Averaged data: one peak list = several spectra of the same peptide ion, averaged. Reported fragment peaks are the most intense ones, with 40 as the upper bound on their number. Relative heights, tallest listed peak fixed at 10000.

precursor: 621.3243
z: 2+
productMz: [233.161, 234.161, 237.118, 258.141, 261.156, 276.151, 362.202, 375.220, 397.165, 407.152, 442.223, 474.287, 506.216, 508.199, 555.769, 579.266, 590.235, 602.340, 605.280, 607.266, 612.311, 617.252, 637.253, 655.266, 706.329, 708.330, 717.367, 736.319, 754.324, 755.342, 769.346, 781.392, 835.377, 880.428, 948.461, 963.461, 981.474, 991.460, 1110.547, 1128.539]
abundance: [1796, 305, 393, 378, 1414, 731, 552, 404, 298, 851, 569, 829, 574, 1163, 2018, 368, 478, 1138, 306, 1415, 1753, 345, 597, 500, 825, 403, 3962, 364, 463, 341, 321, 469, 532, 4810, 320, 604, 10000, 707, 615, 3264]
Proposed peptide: IFTYDQVVEK
Conf.: 99%
Elemental formula: C58H88N12O18
Calculated monoisotopic mass: 1240.6340 Da
Order not fixed by the main ion series: E9-K10
Peak labels:
276.151	y2
375.220	y3
474.287	y4
602.340	y5
717.367	y6
880.428	y7
981.474	y8
1128.539	y9
261.156	b2
362.202	b3
258.141	y2-H2O
963.461	y8-H2O
555.769	y9-H2O++
948.461	b8-H2O
233.161	a2
612.311	parent-H2O++
407.152	YDQ internal
442.223	DQVV internal
506.216	YDQV internal
508.199	TYDQ internal
234.161	a2 isotope

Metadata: Material from Zea mays was analysed. Ions fragmented via CID.